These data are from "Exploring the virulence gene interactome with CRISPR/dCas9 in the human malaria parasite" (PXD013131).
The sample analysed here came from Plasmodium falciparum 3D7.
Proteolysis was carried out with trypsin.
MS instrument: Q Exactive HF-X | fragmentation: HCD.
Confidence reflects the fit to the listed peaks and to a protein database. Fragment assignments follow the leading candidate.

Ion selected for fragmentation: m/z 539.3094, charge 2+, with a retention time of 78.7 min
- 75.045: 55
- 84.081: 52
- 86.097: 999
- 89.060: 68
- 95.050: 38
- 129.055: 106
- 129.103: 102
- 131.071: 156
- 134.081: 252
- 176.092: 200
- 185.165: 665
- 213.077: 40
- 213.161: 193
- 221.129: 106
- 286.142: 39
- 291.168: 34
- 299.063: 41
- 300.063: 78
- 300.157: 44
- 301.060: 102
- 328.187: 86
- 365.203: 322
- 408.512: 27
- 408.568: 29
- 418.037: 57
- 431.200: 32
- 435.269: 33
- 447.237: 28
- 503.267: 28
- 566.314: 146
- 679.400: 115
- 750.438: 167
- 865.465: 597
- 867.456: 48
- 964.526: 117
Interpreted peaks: 435.269 is y3; 566.314 is y4; 679.400 is y5; 750.438 is y6; 865.465 is y7; 964.526 is y8; 213.161 is b2; 328.187 is b3; 185.165 is a2; 286.142 is internal VDA; 300.157 is internal DAL; 431.200 is internal DALM; 86.097 is imm L/I
Peptide call: IVDALMIFR, probability 99%
Monoisotopic mass: 1076.6052 Da
Error: -0.9 ppm
Cleavages seen: 6 of 8
Protein: Eukaryotic translation initiation factor 4E (PF3D7_0315100, O97266)